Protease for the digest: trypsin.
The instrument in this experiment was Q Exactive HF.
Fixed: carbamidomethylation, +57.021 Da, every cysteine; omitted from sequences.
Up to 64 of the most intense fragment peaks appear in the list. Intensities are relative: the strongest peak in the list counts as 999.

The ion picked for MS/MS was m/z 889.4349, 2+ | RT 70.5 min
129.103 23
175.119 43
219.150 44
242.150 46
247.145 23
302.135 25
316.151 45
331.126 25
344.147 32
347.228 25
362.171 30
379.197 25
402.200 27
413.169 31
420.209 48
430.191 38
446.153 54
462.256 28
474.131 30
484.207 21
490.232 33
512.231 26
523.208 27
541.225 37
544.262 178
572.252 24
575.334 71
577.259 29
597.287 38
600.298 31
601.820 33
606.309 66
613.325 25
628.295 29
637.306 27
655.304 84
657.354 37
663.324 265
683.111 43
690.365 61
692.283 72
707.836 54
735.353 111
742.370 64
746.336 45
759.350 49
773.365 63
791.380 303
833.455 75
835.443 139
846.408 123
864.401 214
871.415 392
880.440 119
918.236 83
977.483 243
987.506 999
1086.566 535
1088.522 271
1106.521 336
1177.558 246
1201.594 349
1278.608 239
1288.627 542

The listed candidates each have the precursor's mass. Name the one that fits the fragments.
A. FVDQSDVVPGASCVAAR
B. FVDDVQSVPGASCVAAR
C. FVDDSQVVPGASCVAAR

FVDQSDVVPGASCVAAR (A).

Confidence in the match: 0.99
Fragment matches:
175.119	y(1)
219.150	a(2)
242.150	internal VAA
247.145	b(2)
302.135	internal SDV
331.126	internal DQS
362.171	b(3)
430.191	internal VDQS
446.153	internal DQSD
490.232	b(4)
572.252	internal PGASCV
577.259	b(5)
663.324	y(6)
692.283	b(6)
773.365	y(8)-18
791.380	y(8)
871.415	y(9)-17
880.440	precursor-18(2+)
987.506	y(10)
1086.566	y(11)
1201.594	y(12)
1288.627	y(13)